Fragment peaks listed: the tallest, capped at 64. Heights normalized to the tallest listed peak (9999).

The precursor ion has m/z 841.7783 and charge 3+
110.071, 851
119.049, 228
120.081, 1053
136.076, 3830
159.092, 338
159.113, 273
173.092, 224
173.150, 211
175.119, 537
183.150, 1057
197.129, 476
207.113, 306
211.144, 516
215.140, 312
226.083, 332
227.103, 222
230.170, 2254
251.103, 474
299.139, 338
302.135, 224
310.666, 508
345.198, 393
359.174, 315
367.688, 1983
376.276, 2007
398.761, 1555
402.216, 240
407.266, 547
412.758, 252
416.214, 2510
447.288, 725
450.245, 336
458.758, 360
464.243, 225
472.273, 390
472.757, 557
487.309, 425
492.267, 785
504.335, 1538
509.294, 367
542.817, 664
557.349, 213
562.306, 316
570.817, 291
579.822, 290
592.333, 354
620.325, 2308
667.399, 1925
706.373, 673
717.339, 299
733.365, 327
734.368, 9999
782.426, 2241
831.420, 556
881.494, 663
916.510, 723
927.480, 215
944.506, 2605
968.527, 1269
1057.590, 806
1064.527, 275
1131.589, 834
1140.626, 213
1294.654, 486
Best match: (tmt)-DFQNPLITAYYSVDYQK(tmt)
ID confidence: firm
Modified residues: a TMT 6/10/11-plex tag on the N-terminus and a TMT 6/10/11-plex tag on K17 | Chemical formula: C112[13C]8H177N23[15N]2O34 | Theoretical neutral mass: 2522.3099 Da | Bonds covered: 15 of 16 | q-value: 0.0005 | Precursor neutral mass: 2522.313 Da
What each peak is:
110.071, 851 ?
119.049, 228 ?
120.081, 1053 immonium F
136.076, 3830 immonium Y
159.092, 338 ?
159.113, 273 ?
173.092, 224 internal TA
173.150, 211 ?
175.119, 537 ?
183.150, 1057 internal PL-CO
197.129, 476 internal IT-H2O
207.113, 306 ?
211.144, 516 internal PL
215.140, 312 internal IT
226.083, 332 ?
227.103, 222 ?
230.170, 2254 cleaved tag
251.103, 474 internal YS
299.139, 338 ?
302.135, 224 internal SVD
310.666, 508 ?
345.198, 393 b1
359.174, 315 ?
367.688, 1983 ?
376.276, 2007 y1
398.761, 1555 ?
402.216, 240 ?
407.266, 547 ?
412.758, 252 ?
416.214, 2510 ?
447.288, 725 ?
450.245, 336 ?
458.758, 360 ?
464.243, 225 ?
472.273, 390 ?
472.757, 557 ?
487.309, 425 y2-NH3
492.267, 785 b2
504.335, 1538 y2
509.294, 367 ?
542.817, 664 ?
557.349, 213 ?
562.306, 316 ?
570.817, 291 ?
579.822, 290 ?
592.333, 354 a3
620.325, 2308 b3
667.399, 1925 y3
706.373, 673 a4
717.339, 299 b4-NH3
733.365, 327 ?
734.368, 9999 b4
782.426, 2241 y4
831.420, 556 b5
881.494, 663 y5
916.510, 723 a6
927.480, 215 b6-NH3
944.506, 2605 b6
968.527, 1269 y6
1057.590, 806 b7
1064.527, 275 ?
1131.589, 834 y7
1140.626, 213 b8-H2O
1294.654, 486 y8

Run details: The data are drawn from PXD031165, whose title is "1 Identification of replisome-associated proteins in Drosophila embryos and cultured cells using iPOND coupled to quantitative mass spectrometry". Species of origin: Drosophila melanogaster. Digested with trypsin. The technique used to fragment the peptides was HCD.